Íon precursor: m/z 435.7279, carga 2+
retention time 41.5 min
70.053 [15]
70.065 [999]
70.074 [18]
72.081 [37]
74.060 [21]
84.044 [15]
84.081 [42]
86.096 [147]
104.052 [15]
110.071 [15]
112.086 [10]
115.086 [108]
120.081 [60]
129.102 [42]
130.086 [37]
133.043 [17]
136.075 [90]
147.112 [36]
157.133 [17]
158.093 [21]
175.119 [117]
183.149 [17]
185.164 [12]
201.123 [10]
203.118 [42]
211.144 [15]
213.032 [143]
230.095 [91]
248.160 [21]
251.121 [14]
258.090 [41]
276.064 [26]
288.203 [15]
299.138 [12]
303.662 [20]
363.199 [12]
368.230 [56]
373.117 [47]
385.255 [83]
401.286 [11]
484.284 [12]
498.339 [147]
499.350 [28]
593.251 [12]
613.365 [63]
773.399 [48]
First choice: PC[+57.0215]DLPLR [99%]
Modifications: carbamidomethylation on C2; Chemical formula: C37H63N11O11S; Monoisotopic mass: 869.4429 Da; Precursor error: -1.9 ppm; Explained intensity: 68%; Cleavages seen: 6 of 6; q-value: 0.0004; Neutral mass: 869.441 Da; Order not fixed by the main ion series: none
Explained peaks: y1 (175.119) | y2 (288.203) | y3 (385.255) | y4 (498.339) | y5 (613.365) | y6 (773.399) | b2 (258.090) | b3 (373.117) | y1-NH3 (158.093) | y3-NH3 (368.230) | a2 (230.095) | LP-CO internal (183.149) | LP internal (211.144) | C[+57.0215]D internal (276.064) | immonium P (70.065) | immonium L/I (86.096) | immonium R-NH3 (112.086) | immonium C(cam) (133.043)

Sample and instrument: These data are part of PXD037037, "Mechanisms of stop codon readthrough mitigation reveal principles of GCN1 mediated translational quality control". The study's record names Caenorhabditis elegans and Homo sapiens. The digestion used trypsin. The instrument was Q Exactive HF, and the fragmentation method was HCD.